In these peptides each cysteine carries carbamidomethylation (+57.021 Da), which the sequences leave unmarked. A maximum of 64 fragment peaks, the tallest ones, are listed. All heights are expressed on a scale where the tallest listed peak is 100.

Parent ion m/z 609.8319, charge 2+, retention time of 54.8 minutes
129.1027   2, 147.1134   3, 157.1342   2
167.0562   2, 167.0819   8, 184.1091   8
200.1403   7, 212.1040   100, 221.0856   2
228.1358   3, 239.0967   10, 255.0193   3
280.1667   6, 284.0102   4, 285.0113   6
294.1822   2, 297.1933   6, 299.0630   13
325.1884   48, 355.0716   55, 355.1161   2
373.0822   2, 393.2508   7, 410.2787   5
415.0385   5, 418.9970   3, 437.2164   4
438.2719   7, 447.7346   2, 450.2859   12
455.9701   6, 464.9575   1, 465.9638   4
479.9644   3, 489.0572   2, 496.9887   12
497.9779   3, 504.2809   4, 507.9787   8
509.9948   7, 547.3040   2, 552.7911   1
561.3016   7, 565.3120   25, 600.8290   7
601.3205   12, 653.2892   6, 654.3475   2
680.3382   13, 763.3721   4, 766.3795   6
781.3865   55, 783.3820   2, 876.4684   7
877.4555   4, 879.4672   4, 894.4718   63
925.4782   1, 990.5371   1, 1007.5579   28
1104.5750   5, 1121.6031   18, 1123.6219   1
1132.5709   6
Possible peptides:
#1 PNILTDDRFK, 99%
Modified residues: none
Molecular formula: C54H87N15O17
Error: +7.2 ppm
Intensity explained: 69%
Bonds covered: 9 of 9
Taxon: Homo sapiens
Measured neutral mass: 1217.649 Da
Assigned peaks:
129.1027   2 [y(1)-H2O], 147.1134   3 [y(1)], 157.1342   2 [?]
167.0562   2 [?], 167.0819   8 [?], 184.1091   8 [a(2)]
200.1403   7 [NI-CO internal], 212.1040   100 [b(2)], 221.0856   2 [?]
228.1358   3 [NI internal], 239.0967   10 [?], 255.0193   3 [?]
280.1667   6 [?], 284.0102   4 [?], 285.0113   6 [?]
294.1822   2 [y(2)], 297.1933   6 [a(3)], 299.0630   13 [?]
325.1884   48 [b(3)], 355.0716   55 [?], 355.1161   2 [?]
373.0822   2 [?], 393.2508   7 [?], 410.2787   5 [a(4)]
415.0385   5 [?], 418.9970   3 [?], 437.2164   4 [?]
438.2719   7 [b(4)], 447.7346   2 [y(7) 2+], 450.2859   12 [y(3)]
455.9701   6 [?], 464.9575   1 [?], 465.9638   4 [?]
479.9644   3 [?], 489.0572   2 [?], 496.9887   12 [?]
497.9779   3 [?], 504.2809   4 [y(8) 2+], 507.9787   8 [?]
509.9948   7 [?], 547.3040   2 [y(4)-H2O], 552.7911   1 [y(9)-NH3 2+]
561.3016   7 [y(9) 2+], 565.3120   25 [y(4)], 600.8290   7 [parent-H2O 2+]
601.3205   12 [parent-NH3 2+], 653.2892   6 [?], 654.3475   2 [b(6)]
680.3382   13 [y(5)], 763.3721   4 [y(6)-H2O], 766.3795   6 [?]
781.3865   55 [y(6)], 783.3820   2 [?], 876.4684   7 [y(7)-H2O]
877.4555   4 [?], 879.4672   4 [?], 894.4718   63 [y(7)]
925.4782   1 [b(8)], 990.5371   1 [y(8)-NH3], 1007.5579   28 [y(8)]
1104.5750   5 [y(9)-NH3], 1121.6031   18 [y(9)], 1123.6219   1 [?]
1132.5709   6 [?]

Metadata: Sample origin: Homo sapiens. The peptide ions were fragmented by HCD.